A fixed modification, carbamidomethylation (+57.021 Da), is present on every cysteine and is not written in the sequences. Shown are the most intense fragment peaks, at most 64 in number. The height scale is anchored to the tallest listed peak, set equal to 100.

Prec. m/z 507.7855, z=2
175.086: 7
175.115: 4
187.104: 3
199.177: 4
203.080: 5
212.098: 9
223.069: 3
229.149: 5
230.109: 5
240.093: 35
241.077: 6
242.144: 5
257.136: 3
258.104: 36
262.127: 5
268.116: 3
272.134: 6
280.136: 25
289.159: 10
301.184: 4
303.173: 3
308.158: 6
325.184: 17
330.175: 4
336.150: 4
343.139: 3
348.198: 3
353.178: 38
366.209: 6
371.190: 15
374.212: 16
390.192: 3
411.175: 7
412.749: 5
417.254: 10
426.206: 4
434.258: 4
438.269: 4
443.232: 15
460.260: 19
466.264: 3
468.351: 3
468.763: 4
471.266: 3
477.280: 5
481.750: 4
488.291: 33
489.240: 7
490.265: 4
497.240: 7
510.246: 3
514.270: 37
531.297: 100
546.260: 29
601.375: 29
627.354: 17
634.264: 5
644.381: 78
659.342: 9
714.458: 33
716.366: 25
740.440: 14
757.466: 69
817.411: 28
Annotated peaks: 531.30 [y4], 644.38 [y5 +L], 757.47 [y6 +L], 258.10 [b2 +EQ], 371.19 [b3 +L], 514.27 [y4-NH3], 627.35 [y5-NH3], 740.44 [y6-NH3], 240.09 [b2-H2O], 353.18 [b3-H2O], 466.26 [b4-H2O], 230.11 [a2]
Plausible peptides:
1. EQLLQ(deam)RAR	possible

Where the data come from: Proteolysis: trypsin. The measurements were made on impact II.